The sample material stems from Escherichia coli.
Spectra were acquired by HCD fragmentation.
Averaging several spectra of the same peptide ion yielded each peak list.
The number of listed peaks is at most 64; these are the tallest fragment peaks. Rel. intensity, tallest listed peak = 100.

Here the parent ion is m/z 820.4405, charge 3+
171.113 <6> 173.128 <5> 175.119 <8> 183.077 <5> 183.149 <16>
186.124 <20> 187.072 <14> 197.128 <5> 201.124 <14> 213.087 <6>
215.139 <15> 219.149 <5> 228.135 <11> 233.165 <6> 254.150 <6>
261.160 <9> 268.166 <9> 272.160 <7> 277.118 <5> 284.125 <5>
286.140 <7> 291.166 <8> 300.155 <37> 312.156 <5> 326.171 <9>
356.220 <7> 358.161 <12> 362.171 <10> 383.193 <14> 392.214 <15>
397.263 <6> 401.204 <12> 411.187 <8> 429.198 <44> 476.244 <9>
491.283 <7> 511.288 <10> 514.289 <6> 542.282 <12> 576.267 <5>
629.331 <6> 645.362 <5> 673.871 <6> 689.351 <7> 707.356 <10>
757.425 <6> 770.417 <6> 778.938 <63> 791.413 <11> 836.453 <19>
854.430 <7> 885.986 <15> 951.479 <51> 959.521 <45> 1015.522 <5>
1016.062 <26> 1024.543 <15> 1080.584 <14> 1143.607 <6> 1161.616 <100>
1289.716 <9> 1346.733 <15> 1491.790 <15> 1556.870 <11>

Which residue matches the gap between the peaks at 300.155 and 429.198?
gap=129.043; residue=glutamate (E); residue mass=129.043

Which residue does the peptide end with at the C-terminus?
Lysine (K).

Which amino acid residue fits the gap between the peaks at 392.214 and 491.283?
Gap 99.069: valine (V), residue mass 99.068.

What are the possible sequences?
- ADLEIFVDPLGKPLPFSEVTGSK	99%

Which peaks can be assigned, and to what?
- 171.113: int. LG
- 173.128: int. VT-CO
- 186.124: int. GK
- 187.072: b2
- 201.124: int. VT
- 213.087: int. DP
- 233.165: int. IF-CO
- 261.160: int. IF
- 268.166: int. PLG
- 272.160: a3
- 291.166: y3
- 300.155: b3
- 312.156: int. VDP
- 326.171: int. DPL
- 356.220: int. LEI
- 358.161: int. DLE
- 362.171: int. FVD
- 383.193: int. DPLG
- 392.214: y4
- 401.204: a4
- 411.187: b4-H2O
- 429.198: b4
- 476.244: y9²⁺
- 491.283: y5
- 514.289: a5
- 542.282: b5
- 645.362: y12²⁺
- 673.871: y13²⁺
- 689.351: b6
- 707.356: y7
- 778.938: y15²⁺
- 836.453: y16²⁺
- 854.430: y8
- 885.986: y17²⁺
- 951.479: y9
- 959.521: y18²⁺
- 1016.062: y19²⁺
- 1080.584: y20²⁺
- 1143.607: y11-H2O
- 1161.616: y11
- 1289.716: y12
- 1346.733: y13
- 1556.870: y15

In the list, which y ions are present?
y3, y4, y5, y7, y8, y9, y11, y12, y13, y15, y16, y17, y18, y19 and y20.

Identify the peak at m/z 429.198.
Peak m/z 429.198 -> b4: the first 4 residues (ADLE), charge 1+.

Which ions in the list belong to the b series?
b2, b3, b4, b5 and b6.

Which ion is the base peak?
m/z 1161.616, ion y11, the last 11 residues (PLPFSEVTGSK), charge 1+.